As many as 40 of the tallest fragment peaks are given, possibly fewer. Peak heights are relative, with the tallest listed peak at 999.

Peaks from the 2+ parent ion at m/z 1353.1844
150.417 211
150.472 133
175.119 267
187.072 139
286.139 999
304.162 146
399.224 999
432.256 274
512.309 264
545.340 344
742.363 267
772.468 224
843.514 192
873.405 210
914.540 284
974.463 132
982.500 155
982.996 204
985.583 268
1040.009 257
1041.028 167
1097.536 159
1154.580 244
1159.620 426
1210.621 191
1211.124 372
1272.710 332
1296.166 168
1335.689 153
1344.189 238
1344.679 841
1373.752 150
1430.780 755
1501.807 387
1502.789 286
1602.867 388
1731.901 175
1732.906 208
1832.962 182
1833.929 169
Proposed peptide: DAVLIDDMTETAGTLC[Propionamide]AAANILKER
Confidence: 90%
PTMs: propionamide on C16; Elemental formula: C113H193N31O41S2; Intensity explained: 87%; Bond coverage: 22 of 24; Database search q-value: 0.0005; Source protein: Ribose-phosphate pyrophosphokinase (prs, B2UL20); Position in protein: 213-237; Taxon: Akkermansia muciniphila; Order not shown by the fragments: D1-A2, N20-I21
Annotation: 175.119: y1; 304.162: y2; 432.256: y3; 545.340: y4; 772.468: y6; 843.514: y7; 914.540: y8; 985.583: y9; 1159.620: y10; 1272.710: y11; 1373.752: y12; 1430.780: y13; 1501.807: y14; 1602.867: y15; 1731.901: y16; 1832.962: y17; 982.500: y18^2; 1040.009: y19^2; 1097.536: y20^2; 1210.621: y22^2; 187.072: b2; 286.139: b3; 399.224: b4; 512.309: b5; 742.363: b7; 873.405: b8; 974.463: b9; 1344.189: parent-18^2; 1344.679: parent-17^2; 982.996: y18^2 iso1; 1211.124: y22^2 iso1; 1732.906: y16 iso1

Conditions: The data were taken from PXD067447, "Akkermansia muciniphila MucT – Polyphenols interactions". In terms of species, the sample is from Akkermansia muciniphila ATCC BAA-835. The protein sample was treated with trypsin for digestion. Fragmentation: HCD; instrument: Orbitrap Exploris 480.